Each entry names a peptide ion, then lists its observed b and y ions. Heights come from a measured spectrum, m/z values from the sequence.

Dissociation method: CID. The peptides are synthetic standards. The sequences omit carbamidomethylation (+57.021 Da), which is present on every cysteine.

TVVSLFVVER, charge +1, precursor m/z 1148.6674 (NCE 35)
(387.224 1415) = b(4) | (403.230 3269) = y(3) | (500.308 2783) = b(5) | (502.298 4856) = y(4) | (647.376 10000) = b(6) | (649.367 5464) = y(5) | (746.445 6699) = b(7) | (762.451 8047) = y(6)
(845.513 2642) = b(8) | (849.483 6133) = y(7) | (948.551 4404) = y(8) | (974.556 905) = b(9) | (1047.620 2788) = y(9)

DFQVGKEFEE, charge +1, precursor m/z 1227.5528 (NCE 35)
(391.161 3279) = b(3) | (424.171 196) = y(3) | (490.230 3435) = b(4) | (547.251 2610) = b(5) | (553.214 443) = y(4) | (675.346 1372) = b(6) | (681.309 2805) = y(5) | (738.330 10000) = y(6)
(804.389 8750) = b(7) | (837.399 6338) = y(7) | (951.457 3335) = b(8) | (965.457 1379) = y(8) | (1080.500 4021) = b(9) | (1112.526 4036) = y(9)

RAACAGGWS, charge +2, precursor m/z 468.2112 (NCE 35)
(228.146 36) = b(2) | (230.110 4) = b(4)^2+ | (292.129 317) = y(2) | (294.140 11) = b(6)^2+ | (299.183 148) = b(3) | (322.650 36) = b(7)^2+ | (349.151 111) = y(3) | (406.172 530) = y(4)
(415.690 10000) = b(8)^2+ | (459.213 4490) = b(4) | (477.209 90) = y(5) | (530.250 477) = b(5) | (587.272 281) = b(6) | (637.240 108) = y(6) | (644.293 957) = b(7) | (708.277 45) = y(7)
(779.314 9) = y(8) | (830.373 773) = b(8)

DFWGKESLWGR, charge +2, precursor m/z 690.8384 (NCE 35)
(232.140 643) = y(2) | (263.103 317) = b(2) | (317.653 25) = b(5)^2+ | (374.193 35) = y(6)^2+ | (382.174 8) = b(6)^2+ | (418.220 1729) = y(3) | (425.690 18) = b(7)^2+ | (438.240 887) = y(7)^2+
(449.182 817) = b(3) | (466.751 569) = y(8)^2+ | (482.232 15) = b(8)^2+ | (506.203 1404) = b(4) | (531.304 1085) = y(4) | (559.791 9370) = y(9)^2+ | (575.272 23) = b(9)^2+ | (603.783 35) = b(10)^2+
(618.336 3545) = y(5) | (633.325 10000) = y(10)^2+ | (747.378 6143) = y(6) | (763.341 1114) = b(6) | (850.373 313) = b(7) | (875.473 2084) = y(7) | (932.495 7676) = y(8) | (963.457 548) = b(8)
(1118.574 848) = y(9) | (1149.536 424) = b(9) | (1206.558 137) = b(10)

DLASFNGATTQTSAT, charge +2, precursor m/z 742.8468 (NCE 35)
(229.118 1055) = b(2) | (278.135 431) = y(3) | (300.155 3354) = b(3) | (379.182 3001) = y(4) | (387.187 2252) = b(4) | (507.241 2274) = y(5) | (534.256 2837) = b(5) | (608.289 7543) = y(6)
(648.299 5324) = b(6) | (705.320 1900) = b(7) | (709.336 10000) = y(7) | (776.357 9142) = b(8) | (780.373 1152) = y(8) | (837.395 4290) = y(9) | (877.405 5343) = b(9) | (951.438 5944) = y(10)
(978.453 2248) = b(10) | (1098.506 2108) = y(11) | (1106.511 7340) = b(11) | (1185.538 4840) = y(12) | (1207.559 2947) = b(12) | (1256.575 213) = y(13) | (1294.591 2467) = b(13) | (1365.628 515) = b(14)

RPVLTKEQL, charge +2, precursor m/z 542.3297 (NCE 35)
(254.161 1583) = b(2) | (259.153 117) = y(4)^2+ | (260.160 1470) = y(2) | (284.184 56) = b(5)^2+ | (348.232 232) = b(6)^2+ | (353.230 2568) = b(3) | (366.219 66) = y(6)^2+ | (389.203 490) = y(3)
(412.753 1888) = b(7)^2+ | (464.279 497) = y(8)^2+ | (466.314 6597) = b(4) | (476.782 9932) = b(8)^2+ | (517.298 1512) = y(4) | (567.361 6191) = b(5) | (618.346 1340) = y(5) | (695.456 10000) = b(6)
(731.430 829) = y(6) | (824.499 8662) = b(7) | (830.498 343) = y(7) | (927.551 2520) = y(8) | (952.557 97) = b(8)

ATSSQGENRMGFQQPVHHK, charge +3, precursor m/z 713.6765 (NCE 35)
(211.119 21) = y(3)^2+ | (260.124 34) = b(3) | (284.172 595) = y(2) | (309.180 168) = y(5)^2+ | (347.156 157) = b(4) | (373.209 54) = y(6)^2+ | (421.231 665) = y(3) | (437.238 198) = y(7)^2+
(466.215 107) = b(9)^2+ | (475.215 485) = b(5) | (510.772 280) = y(8)^2+ | (520.299 142) = y(4) | (531.735 120) = b(10)^2+ | (532.236 99) = b(6) | (539.283 202) = y(9)^2+ | (560.246 130) = b(11)^2+
(604.803 422) = y(10)^2+ | (617.352 3870) = y(5) | (633.780 482) = b(12)^2+ | (661.279 336) = b(7) | (682.854 834) = y(11)^2+ | (697.810 1114) = b(13)^2+ | (739.875 2281) = y(12)^2+ | (745.410 588) = y(6)
(761.839 1541) = b(14)^2+ | (775.322 46) = b(8) | (804.397 1097) = y(13)^2+ | (810.365 150) = b(15)^2+ | (832.907 10000) = y(14)^2+ | (859.899 452) = b(16)^2+ | (873.469 523) = y(7) | (896.937 2681) = y(15)^2+
(928.429 2712) = b(17)^2+ | (931.423 966) = b(9) | (940.453 3096) = y(16)^2+ | (983.969 7983) = y(17)^2+ | (996.958 2412) = b(18)^2+ | (1020.537 211) = y(8) | (1062.463 412) = b(10) | (1077.559 327) = y(9)
(1119.485 256) = b(11) | (1208.599 146) = y(10) | (1266.553 401) = b(12) | (1394.612 156) = b(13) | (1522.670 59) = b(14) | (1718.792 13) = b(16) | (1855.850 2) = b(17)

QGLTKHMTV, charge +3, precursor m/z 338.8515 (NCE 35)
(110.071 79) = imm. H | (118.086 663) = y(1) | (186.087 28) = b(2) | (219.134 742) = y(2) | (264.661 7) = b(5)^2+ | (299.171 62) = b(3) | (308.168 182) = y(5)^2+ | (350.174 306) = y(3)
(358.692 1338) = y(6)^2+ | (398.710 160) = b(7)^2+ | (400.219 38) = b(4) | (415.234 500) = y(7)^2+ | (443.744 1136) = y(8)^2+ | (449.234 10000) = b(8)^2+ | (487.233 95) = y(4) | (528.314 7) = b(5)
(615.328 47) = y(5) | (665.373 3) = b(6) | (716.376 9) = y(6)

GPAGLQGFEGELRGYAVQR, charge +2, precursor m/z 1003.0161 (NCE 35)
(303.178 321) = y(2) | (396.224 544) = b(5) | (402.246 712) = y(3) | (473.283 1007) = y(4) | (524.283 775) = b(6) | (546.301 126) = y(9)^2+ | (574.812 1312) = y(10)^2+ | (581.304 252) = b(7)
(636.346 1092) = y(5) | (639.333 206) = y(11)^2+ | (693.368 8403) = y(6) | (712.868 670) = y(12)^2+ | (728.373 490) = b(8) | (741.378 2742) = y(13)^2+ | (766.878 137) = b(15)^2+ | (802.397 402) = b(16)^2+
(805.408 1149) = y(14)^2+ | (849.469 375) = y(7) | (851.931 296) = b(17)^2+ | (857.415 2661) = b(9) | (861.950 1013) = y(15)^2+ | (890.460 9482) = y(16)^2+ | (914.437 617) = b(10) | (915.960 434) = b(18)^2+
(962.553 7974) = y(8) | (974.505 1653) = y(18)^2+ | (1043.479 1718) = b(11) | (1091.596 251) = y(9) | (1148.617 10000) = y(10) | (1156.563 504) = b(12) | (1277.660 724) = y(11) | (1312.664 4509) = b(13)
(1369.686 658) = b(14) | (1424.728 177) = y(12) | (1481.750 664) = y(13) | (1532.749 1254) = b(15) | (1603.786 706) = b(16) | (1609.808 141) = y(14) | (1702.855 1407) = b(17) | (1722.892 107) = y(15)
(1779.914 33) = y(16) | (1830.913 4099) = b(18) | (1850.951 92) = y(17)

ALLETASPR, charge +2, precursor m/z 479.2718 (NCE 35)
(175.119 199) = y(1) | (185.128 3508) = b(2) | (272.172 2805) = y(2) | (298.213 2698) = b(3) | (330.669 7) = y(6)^2+ | (359.204 7935) = y(3) | (387.211 8472) = y(7)^2+ | (427.255 4185) = b(4)
(430.241 4873) = y(4) | (443.753 370) = y(8)^2+ | (528.303 2654) = b(5) | (531.289 7773) = y(5) | (599.340 5527) = b(6) | (660.331 8574) = y(6) | (686.372 1964) = b(7) | (773.415 10000) = y(7)
(783.425 76) = b(8) | (886.499 15) = y(8)

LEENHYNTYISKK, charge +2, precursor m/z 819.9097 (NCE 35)
(243.134 296) = b(2) | (275.208 540) = y(2) | (362.240 3291) = y(3) | (370.221 66) = y(6)^2+ | (372.177 476) = b(3) | (427.243 118) = y(7)^2+ | (450.696 278) = b(7)^2+ | (475.324 1650) = y(4)
(486.219 908) = b(4) | (501.220 411) = b(8)^2+ | (508.774 323) = y(8)^2+ | (577.304 1724) = y(9)^2+ | (582.751 1432) = b(9)^2+ | (623.278 3887) = b(5) | (634.325 6431) = y(10)^2+ | (638.387 1853) = y(5)
(639.293 947) = b(10)^2+ | (682.810 551) = b(11)^2+ | (698.846 9419) = y(11)^2+ | (739.435 2140) = y(6) | (746.857 1421) = b(12)^2+ | (763.368 2083) = y(12)^2+ | (786.342 4111) = b(6) | (853.478 4768) = y(7)
(900.385 1267) = b(7) | (1001.432 1221) = b(8) | (1016.541 9966) = y(8) | (1153.600 3264) = y(9) | (1164.496 3748) = b(9) | (1267.643 1180) = y(10) | (1277.580 10000) = b(10) | (1364.612 2327) = b(11)
(1396.686 751) = y(11) | (1492.707 1927) = b(12)

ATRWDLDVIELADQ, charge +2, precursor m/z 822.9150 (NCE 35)
(262.103 1276) = y(2) | (329.193 254) = b(3) | (333.140 1632) = y(3) | (446.225 2025) = y(4) | (479.243 72) = b(8)^2+ | (515.273 202) = b(4) | (535.785 275) = b(9)^2+ | (575.267 3638) = y(5)
(600.306 1884) = b(10)^2+ | (630.299 754) = b(5) | (656.848 2664) = b(11)^2+ | (688.351 3762) = y(6) | (692.367 2302) = b(12)^2+ | (743.383 1779) = b(6) | (749.880 2437) = b(13)^2+ | (787.396 900) = y(13)^2+
(787.420 900) = y(7) | (858.410 1460) = b(7) | (902.447 843) = y(8) | (957.479 5562) = b(8) | (1015.531 452) = y(9) | (1070.563 10000) = b(9) | (1130.558 156) = y(10) | (1199.605 5576) = b(10)
(1312.690 6279) = b(11) | (1316.637 385) = y(11) | (1383.727 5137) = b(12) | (1472.738 9) = y(12) | (1498.754 2357) = b(13)

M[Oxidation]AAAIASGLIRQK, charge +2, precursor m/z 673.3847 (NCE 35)
(219.080 1582) = b(2) | (275.171 681) = y(2) | (290.117 2140) = b(3) | (361.154 3303) = b(4) | (401.251 381) = y(7)^2+ | (431.272 3171) = y(3) | (474.238 1636) = b(5) | (493.311 1825) = y(9)^2+
(528.830 1234) = y(10)^2+ | (536.303 535) = b(11)^2+ | (544.357 2108) = y(4) | (545.275 1986) = b(6) | (564.348 1985) = y(11)^2+ | (599.867 338) = y(12)^2+ | (600.332 1079) = b(12)^2+ | (657.441 1600) = y(5)
(689.329 301) = b(8) | (714.462 3271) = y(6) | (801.494 6055) = y(7) | (802.413 3730) = b(9) | (872.531 10000) = y(8) | (915.497 706) = b(10) | (985.615 4062) = y(9) | (1056.652 2991) = y(10)
(1071.598 1530) = b(11) | (1127.690 1344) = y(11) | (1198.727 999) = y(12) | (1199.656 3140) = b(12)

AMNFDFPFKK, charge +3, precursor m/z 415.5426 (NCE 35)
(138.108 4) = y(2)^2+ | (147.113 24) = y(1) | (203.085 494) = b(2) | (211.642 1) = y(3)^2+ | (260.168 129) = y(4)^2+ | (275.208 9) = y(2) | (317.128 86) = b(3) | (333.702 1317) = y(5)^2+
(391.216 82) = y(6)^2+ | (422.276 29) = y(3) | (464.196 18) = b(4) | (464.750 695) = y(7)^2+ | (519.329 220) = y(4) | (521.771 10000) = y(8)^2+ | (579.223 615) = b(5) | (587.292 1444) = y(9)^2+
(666.397 112) = y(5) | (726.292 25) = b(6) | (781.424 147) = y(6) | (928.493 4) = y(7) | (970.413 2) = b(8) | (1042.536 2) = y(8)